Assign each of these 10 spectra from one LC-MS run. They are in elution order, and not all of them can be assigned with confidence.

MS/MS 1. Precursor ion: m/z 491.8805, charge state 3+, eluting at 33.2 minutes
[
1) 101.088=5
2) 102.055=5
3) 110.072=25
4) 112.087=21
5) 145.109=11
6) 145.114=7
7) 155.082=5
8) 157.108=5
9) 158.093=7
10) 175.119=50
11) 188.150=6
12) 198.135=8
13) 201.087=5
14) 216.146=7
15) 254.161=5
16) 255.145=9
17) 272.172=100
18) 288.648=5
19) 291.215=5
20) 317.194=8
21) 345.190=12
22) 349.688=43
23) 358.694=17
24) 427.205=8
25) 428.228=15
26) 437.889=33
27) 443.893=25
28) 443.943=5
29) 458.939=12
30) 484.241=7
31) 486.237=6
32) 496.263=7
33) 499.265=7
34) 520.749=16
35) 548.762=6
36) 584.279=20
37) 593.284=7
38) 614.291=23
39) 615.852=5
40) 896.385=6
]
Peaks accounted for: 175.119 [y1 +R]; 272.172 [y2 +P]; 216.146 [b1 +(itraq4)-A]; 345.190 [b2 +E]; 157.108 [y1-18]; 158.093 [y1-17]; 254.161 [y2-18]; 255.145 [y2-17]; 349.688 [y6-98^2]; 428.228 [b3-64]; 499.265 [b4-64]; 614.291 [b5-64]; 188.150 [a1]; 317.194 [a2]; 102.055 [imm. E]; 112.087 [imm. R-17]; 145.109 [cleaved tag]
Interpretation: (itraq4)-AEM(ox)ADSNRS(ph)PR, probability 85% or (itraq4)-AEM(ox)ADS(ph)NRSPR, probability 10%
The peaks do not settle the modification site.
Mods: an iTRAQ 4-plex tag on the N-terminus, oxidation on M3 and phosphorylation on S9
Theoretical neutral mass: 1472.6201 Da
Mass error: -0.3 ppm
Bond coverage: 4 of 10
Protein: DNA (cytosine-5)-methyltransferase 1 (Dnmt1, P13864)

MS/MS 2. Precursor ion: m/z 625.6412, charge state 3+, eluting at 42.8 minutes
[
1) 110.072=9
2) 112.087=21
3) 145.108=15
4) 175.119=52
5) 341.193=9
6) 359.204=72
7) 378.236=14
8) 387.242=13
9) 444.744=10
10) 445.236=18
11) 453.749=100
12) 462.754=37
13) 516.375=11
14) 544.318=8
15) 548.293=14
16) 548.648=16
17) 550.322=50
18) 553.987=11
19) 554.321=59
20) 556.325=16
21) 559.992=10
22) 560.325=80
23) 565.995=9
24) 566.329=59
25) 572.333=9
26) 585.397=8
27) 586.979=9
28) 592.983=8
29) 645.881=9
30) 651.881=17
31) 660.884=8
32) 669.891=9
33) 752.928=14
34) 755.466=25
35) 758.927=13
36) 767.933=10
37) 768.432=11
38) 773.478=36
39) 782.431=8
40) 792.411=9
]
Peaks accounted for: 175.119 [y1 +R]; 359.204 [y3 +PS]; 516.375 [b2 +(itraq4)-VK(itraq4)]; 341.193 [y3-18]; 453.749 [y8-98^2]; 585.397 [b3-18]; 773.478 [b5-98]; 387.242 [b5-98^2]; 592.983 [parent-98^3]; 112.087 [imm. R-17]; 145.108 [cleaved tag]
Interpretation: (itraq4)-VK(itraq4)SST(ph)PPRQS(ph)PSR, probability 55% or (itraq4)-VK(itraq4)S(ph)STPPRQS(ph)PSR, probability 15% or (itraq4)-VK(itraq4)SS(ph)TPPRQS(ph)PSR, probability 10%
The peaks do not settle the modification site.
Protein: Serine/arginine repetitive matrix protein 2 (Srrm2, Q8BTI8)

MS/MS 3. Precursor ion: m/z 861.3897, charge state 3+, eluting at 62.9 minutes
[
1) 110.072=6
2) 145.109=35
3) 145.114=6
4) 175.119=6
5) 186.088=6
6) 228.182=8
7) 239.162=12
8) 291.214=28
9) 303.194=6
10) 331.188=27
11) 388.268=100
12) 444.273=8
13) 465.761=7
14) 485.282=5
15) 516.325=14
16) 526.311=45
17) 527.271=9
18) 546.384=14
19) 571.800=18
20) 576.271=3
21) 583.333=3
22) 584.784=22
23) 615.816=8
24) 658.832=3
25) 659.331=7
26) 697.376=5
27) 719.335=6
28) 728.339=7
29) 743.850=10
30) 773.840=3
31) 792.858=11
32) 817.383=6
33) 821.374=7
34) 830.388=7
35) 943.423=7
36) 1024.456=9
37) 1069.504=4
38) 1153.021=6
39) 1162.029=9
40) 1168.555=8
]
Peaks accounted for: 291.214 [y1 +K(itraq4)]; 388.268 [y2 +P]; 331.188 [b1 +(itraq4)-W]; 444.273 [b2 +L]; 527.271 [b8^2]; 1168.555 [b9 +D]; 584.784 [b9^2]; 728.339 [b12^2 +ASE]; 792.858 [b13^2 +E]; 821.374 [b14^2 +G]; 773.840 [y14-98^2]; 576.271 [b9-17^2]; 719.335 [b12-18^2]; 303.194 [a1]; 186.088 [int(GQ)]; 110.072 [imm. H]; 145.109 [cleaved tag]
Interpretation: (itraq4)-WLHSGRGDDASEEGQNGSS(ph)PK(itraq4), probability 85% or (itraq4)-WLHSGRGDDASEEGQNGS(ph)SPK(itraq4), probability 15%
The peaks do not settle the modification site.
Mods: an iTRAQ 4-plex tag on the N-terminus, phosphorylation on S19 and an iTRAQ 4-plex tag on K21
Theoretical neutral mass: 2581.1438 Da
Mass error: +1.3 ppm
Bond coverage: 9 of 20
Protein: Alpha-adducin (Add1, Q9QYC0)

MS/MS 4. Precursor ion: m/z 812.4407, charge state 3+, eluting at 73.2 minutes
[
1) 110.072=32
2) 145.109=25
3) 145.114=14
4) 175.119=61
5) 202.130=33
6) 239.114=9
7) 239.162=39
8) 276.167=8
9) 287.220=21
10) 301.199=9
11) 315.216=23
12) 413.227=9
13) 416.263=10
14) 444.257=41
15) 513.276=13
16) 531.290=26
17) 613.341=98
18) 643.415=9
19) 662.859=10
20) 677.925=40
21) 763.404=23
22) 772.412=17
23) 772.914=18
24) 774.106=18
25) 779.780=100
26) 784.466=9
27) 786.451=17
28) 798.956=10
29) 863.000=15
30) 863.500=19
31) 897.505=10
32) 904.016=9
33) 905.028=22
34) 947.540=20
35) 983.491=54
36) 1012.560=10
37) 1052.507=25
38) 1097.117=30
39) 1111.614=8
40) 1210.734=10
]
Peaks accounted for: 175.119 [y1 +R]; 276.167 [y2 +T]; 413.227 [y3 +H]; 613.341 [y5 +SI]; 983.491 [y9]; 202.130 [b1 +(itraq4)-G]; 315.216 [b2 +L]; 444.257 [b3 +E]; 531.290 [b4 +S]; 643.415 [b8^2]; 1052.507 [y10-98]; 662.859 [y11-98^2]; 798.956 [y12-98^2]; 947.540 [y15-98^2]; 513.276 [b4-18]; 677.925 [b9-98^2]; 863.000 [b13-98^2]; 287.220 [a2]; 416.263 [a3]; 779.780 [parent-98^3]; 239.114 [int(HT)]; 110.072 [imm. H]; 145.109 [cleaved tag]; 863.500 [b13-98^2+i]
Interpretation: (itraq4)-GLESPLK(itraq4)K(itraq4)S(ph)PSADSIHTR, probability 99%
Mods: an iTRAQ 4-plex tag on the N-terminus, an iTRAQ 4-plex tag on K7, an iTRAQ 4-plex tag on K8 and phosphorylation on S9
Theoretical neutral mass: 2434.2947 Da
Mass error: +2.3 ppm
Bond coverage: 10 of 17
Protein: Phosphatidylinositide phosphatase SAC2 (Inpp5f, Q8CDA1)

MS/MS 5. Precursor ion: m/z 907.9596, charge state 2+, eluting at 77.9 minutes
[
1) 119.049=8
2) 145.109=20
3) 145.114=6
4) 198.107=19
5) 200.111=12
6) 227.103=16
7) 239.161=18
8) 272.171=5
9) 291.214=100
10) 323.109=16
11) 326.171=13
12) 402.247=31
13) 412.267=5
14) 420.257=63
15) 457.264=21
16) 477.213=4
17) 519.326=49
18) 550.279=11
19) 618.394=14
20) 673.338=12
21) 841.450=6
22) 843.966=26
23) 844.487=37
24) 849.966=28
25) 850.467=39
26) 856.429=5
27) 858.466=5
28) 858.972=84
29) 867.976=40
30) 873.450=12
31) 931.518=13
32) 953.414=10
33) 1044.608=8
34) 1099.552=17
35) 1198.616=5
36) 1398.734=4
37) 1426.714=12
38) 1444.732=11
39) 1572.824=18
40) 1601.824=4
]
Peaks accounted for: 291.214 [y1 +K(itraq4)]; 420.257 [y2 +E]; 519.326 [y3 +V]; 618.394 [y4 +V]; 844.487 [y6 +PE]; 931.518 [y7 +S]; 1044.608 [y8 +L]; 402.247 [y2-18]; 457.264 [b3-98]; 673.338 [b5-98]; 873.450 [b7-98]; 953.414 [b7-18]; 477.213 [b7-18^2]; 1099.552 [b9-98]; 550.279 [b9-98^2]; 1198.616 [b10-98]; 858.972 [parent-98^2]; 227.103 [int(PE)]; 326.171 [int(PEV)]; 145.109 [cleaved tag]
Interpretation: (itraq4)-RSS(ph)SELSPEVVEK(itraq4), probability 50% or (itraq4)-RS(ph)SSELSPEVVEK(itraq4), probability 30% or (itraq4)-RSSS(ph)ELSPEVVEK(itraq4), probability 20%
The peaks do not settle the modification site.
Protein: Serine/arginine repetitive matrix protein 2 (Srrm2, Q8BTI8)

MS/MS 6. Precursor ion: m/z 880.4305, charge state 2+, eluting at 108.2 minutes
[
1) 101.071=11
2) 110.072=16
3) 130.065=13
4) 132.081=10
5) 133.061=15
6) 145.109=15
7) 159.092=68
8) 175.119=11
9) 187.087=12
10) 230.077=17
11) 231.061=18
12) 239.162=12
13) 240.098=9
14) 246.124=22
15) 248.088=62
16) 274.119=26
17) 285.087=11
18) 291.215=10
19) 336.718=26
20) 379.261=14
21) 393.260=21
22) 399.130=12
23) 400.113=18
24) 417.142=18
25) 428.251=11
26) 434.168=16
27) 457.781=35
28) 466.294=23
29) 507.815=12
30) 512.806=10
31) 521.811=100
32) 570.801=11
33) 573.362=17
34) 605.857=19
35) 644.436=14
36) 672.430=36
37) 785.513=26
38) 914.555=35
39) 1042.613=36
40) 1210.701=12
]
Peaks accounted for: 133.061 [y1 +N]; 248.088 [y2 +D]; 434.168 [y3 +W]; 570.801 [b7^2]; 230.077 [y2-18]; 231.061 [y2-17]; 417.142 [y3-17]; 573.362 [b3-98]; 672.430 [b4-98]; 785.513 [b5-98]; 914.555 [b6-98]; 457.781 [b6-98^2]; 1042.613 [b7-98]; 521.811 [b7-98^2]; 246.124 [int(SW-28)]; 274.119 [int(SW)]; 101.071 [imm. Q]; 159.092 [imm. W]; 145.109 [cleaved tag]
Interpretation: (itraq4)-S(ph)K(itraq4)SVIEQVSWDN, probability 65% or (itraq4)-SK(itraq4)S(ph)VIEQVSWDN, probability 35%
The peaks do not settle the modification site.
Protein: Myosin phosphatase Rho-interacting protein (Mprip, P97434)

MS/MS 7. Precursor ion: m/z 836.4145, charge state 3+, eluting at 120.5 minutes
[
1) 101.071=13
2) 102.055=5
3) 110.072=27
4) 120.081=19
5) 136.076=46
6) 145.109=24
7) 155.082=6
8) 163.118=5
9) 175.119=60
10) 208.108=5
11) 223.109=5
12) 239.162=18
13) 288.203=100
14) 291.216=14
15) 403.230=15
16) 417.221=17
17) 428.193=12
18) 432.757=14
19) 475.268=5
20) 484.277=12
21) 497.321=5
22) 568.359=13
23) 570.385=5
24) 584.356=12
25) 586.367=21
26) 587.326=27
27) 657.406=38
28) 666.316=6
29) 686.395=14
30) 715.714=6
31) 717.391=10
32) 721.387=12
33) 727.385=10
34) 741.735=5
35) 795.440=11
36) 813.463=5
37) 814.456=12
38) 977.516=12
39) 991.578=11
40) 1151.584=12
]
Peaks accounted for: 175.119 [y1 +R]; 417.221 [y3 +NQ]; 587.326 [y5 +GI]; 686.395 [y6 +V]; 814.456 [y7 +Q]; 977.516 [y8 +Y]; 1151.584 [y10 +SS]; 586.367 [b5]; 657.406 [b6 +A]; 497.321 [b4-18]; 568.359 [b5-18]; 813.463 [b8-98]; 155.082 [int(PG)]; 101.071 [imm. Q]; 136.076 [imm. Y]; 145.109 [cleaved tag]
Interpretation: (itraq4)-LLGSAASS(ph)PGYQSSYQVGINQR, probability 75% or (itraq4)-LLGSAAS(ph)SPGYQSSYQVGINQR, probability 10%
The peaks do not settle the modification site.
Protein: CTTNBP2 N-terminal-like protein (Cttnbp2nl, Q99LJ0)

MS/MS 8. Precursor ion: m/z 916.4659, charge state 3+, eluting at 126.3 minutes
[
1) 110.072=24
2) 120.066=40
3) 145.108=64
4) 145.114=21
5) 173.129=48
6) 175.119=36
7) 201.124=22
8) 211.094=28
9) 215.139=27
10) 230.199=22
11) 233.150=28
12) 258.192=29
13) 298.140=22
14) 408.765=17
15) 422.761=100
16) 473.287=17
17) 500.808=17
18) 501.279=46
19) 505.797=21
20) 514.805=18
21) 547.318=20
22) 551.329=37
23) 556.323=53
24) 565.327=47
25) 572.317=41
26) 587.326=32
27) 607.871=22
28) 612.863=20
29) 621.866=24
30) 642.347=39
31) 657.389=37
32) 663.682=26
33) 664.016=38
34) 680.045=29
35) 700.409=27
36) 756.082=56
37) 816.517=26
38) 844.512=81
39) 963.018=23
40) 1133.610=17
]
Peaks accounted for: 120.066 [y1 +T]; 233.150 [y2 +L]; 258.192 [b1 +(itraq4)-L]; 501.279 [b3 +NE]; 572.317 [b4 +A]; 844.512 [b5 +K(itraq4)]; 422.761 [b5^2]; 514.805 [b7^2 +PS]; 565.327 [b8^2 +T]; 621.866 [b9^2 +I]; 657.389 [b10^2 +A]; 215.139 [y2-18]; 505.797 [b7-18^2]; 556.323 [b8-18^2]; 612.863 [b9-18^2]; 230.199 [a1]; 473.287 [a3]; 816.517 [a5]; 173.129 [int(SL-28)]; 201.124 [int(SL)]; 587.326 [int(NEAK(itraq4))]; 145.108 [cleaved tag]
Interpretation: (itraq4)-LNEAK(itraq4)PSTIATSM(ox)RDS(ph)LIDSLT, probability 40% or (itraq4)-LNEAK(itraq4)PSTIATS(ph)M(ox)RDSLIDSLT, probability 20% or (itraq4)-LNEAK(itraq4)PSTIATSM(ox)RDSLIDS(ph)LT, probability 15% or (itraq4)-LNEAK(itraq4)PSTIAT(ph)SM(ox)RDSLIDSLT, probability 10%
The peaks do not settle the modification site.
Protein: Eukaryotic translation initiation factor 6 (Eif6, O55135)

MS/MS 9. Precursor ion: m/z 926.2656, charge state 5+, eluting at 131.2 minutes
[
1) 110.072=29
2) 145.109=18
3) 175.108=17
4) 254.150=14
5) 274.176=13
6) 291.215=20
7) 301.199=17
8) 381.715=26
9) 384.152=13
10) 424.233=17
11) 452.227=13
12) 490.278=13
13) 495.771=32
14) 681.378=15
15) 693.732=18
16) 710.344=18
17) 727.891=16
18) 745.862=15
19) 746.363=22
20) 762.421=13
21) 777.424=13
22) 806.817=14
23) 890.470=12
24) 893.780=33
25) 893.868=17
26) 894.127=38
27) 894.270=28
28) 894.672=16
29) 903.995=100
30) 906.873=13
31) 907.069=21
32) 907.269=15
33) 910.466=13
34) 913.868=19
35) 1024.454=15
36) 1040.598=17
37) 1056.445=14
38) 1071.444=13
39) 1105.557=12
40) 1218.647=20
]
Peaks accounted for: 291.215 [y1 +K(itraq4)]; 762.421 [y5]; 381.715 [y5^2]; 495.771 [y7^2 +ID]; 1105.557 [y8 +D]; 1218.647 [y9 +I]; 727.891 [y11^2 +HV]; 777.424 [y12^2 +V]; 903.995 [y15^2 +PGV]; 693.732 [y16^3 +K(itraq4)]; 806.817 [y19^3 +LIL]; 452.227 [b3 +(itraq4)-GSY]; 1071.444 [b8]; 1056.445 [b17-98^2]; 424.233 [a3]; 254.150 [int(PGV)]; 490.278 [int(PGVVH)]; 110.072 [imm. H]; 145.109 [cleaved tag]
Interpretation: (itraq4)-GSYM(ox)EVEDNRS(ph)QVETEDLILK(itraq4)PGVVHVIDIDRGEEK(itraq4), probability 55% or (itraq4)-GSYM(ox)EVEDNRSQVET(ph)EDLILK(itraq4)PGVVHVIDIDRGEEK(itraq4), probability 35%
The peaks do not settle the modification site.
Protein: Aquaporin-4 (Aqp4, P55088)

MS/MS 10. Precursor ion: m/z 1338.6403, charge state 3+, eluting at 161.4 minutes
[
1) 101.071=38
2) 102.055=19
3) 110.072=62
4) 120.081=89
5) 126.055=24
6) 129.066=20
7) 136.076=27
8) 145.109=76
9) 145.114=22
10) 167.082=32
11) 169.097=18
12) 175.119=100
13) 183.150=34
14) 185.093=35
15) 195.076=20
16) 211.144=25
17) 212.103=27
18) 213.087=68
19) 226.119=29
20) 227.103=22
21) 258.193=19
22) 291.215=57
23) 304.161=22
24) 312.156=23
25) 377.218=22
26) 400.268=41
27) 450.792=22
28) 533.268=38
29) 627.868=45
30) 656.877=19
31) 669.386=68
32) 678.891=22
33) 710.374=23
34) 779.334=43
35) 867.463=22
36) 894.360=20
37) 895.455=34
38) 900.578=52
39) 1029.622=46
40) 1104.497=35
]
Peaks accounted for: 175.119 [y1 +R]; 304.161 [y2 +E]; 533.268 [y4 +TQ]; 779.334 [y6 +MD]; 894.360 [y7 +D]; 1104.497 [y9 +PI]; 258.193 [b1 +(itraq4)-L]; 400.268 [b3 +AA]; 900.578 [b6 +LK(itraq4)D]; 450.792 [b6^2]; 1029.622 [b7 +E]; 627.868 [b9^2 +PQ]; 669.386 [b10-98^2]; 167.082 [int(PS-18)]; 183.150 [int(PL-28)]; 185.093 [int(PS)]; 211.144 [int(PL)]; 213.087 [int(PD)]; 226.119 [int(PQ)]; 227.103 [int(EP)]; 312.156 [int(VPD)]; 101.071 [imm. Q]; 102.055 [imm. E]; 120.081 [imm. F]; 145.109 [cleaved tag]
Interpretation: (itraq4)-LAALK(itraq4)DEPQT(ph)VPDVPSFGDSPPLS(ph)PIDMDTQER, probability 45% or (itraq4)-LAALK(itraq4)DEPQT(ph)VPDVPSFGDS(ph)PPLSPIDMDTQER, probability 25% or (itraq4)-LAALK(itraq4)DEPQTVPDVPSFGDS(ph)PPLS(ph)PIDMDTQER, probability 10% or (itraq4)-LAALK(itraq4)DEPQT(ph)VPDVPS(ph)FGDSPPLSPIDMDTQER, probability 5%
The peaks do not settle the modification site.
Protein: Transcription factor JunD (Jund, P15066)

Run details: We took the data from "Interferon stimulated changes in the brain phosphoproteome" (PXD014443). The sample is from Mus musculus. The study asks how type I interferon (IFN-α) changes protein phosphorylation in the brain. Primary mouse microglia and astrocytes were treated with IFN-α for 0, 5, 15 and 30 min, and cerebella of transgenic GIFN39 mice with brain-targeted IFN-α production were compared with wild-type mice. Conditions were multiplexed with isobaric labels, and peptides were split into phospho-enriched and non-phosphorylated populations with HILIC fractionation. Urea/thiourea lysis, reduction/alkylation, trypsin digestion, 4-plex iTRAQ labelling, phosphopeptide enrichment into single, multi and non-phosphorylated pools, offline HILIC fractionation (10 fractions), DDA on Q Exactive Plus. Proteins were cut into peptides with trypsin.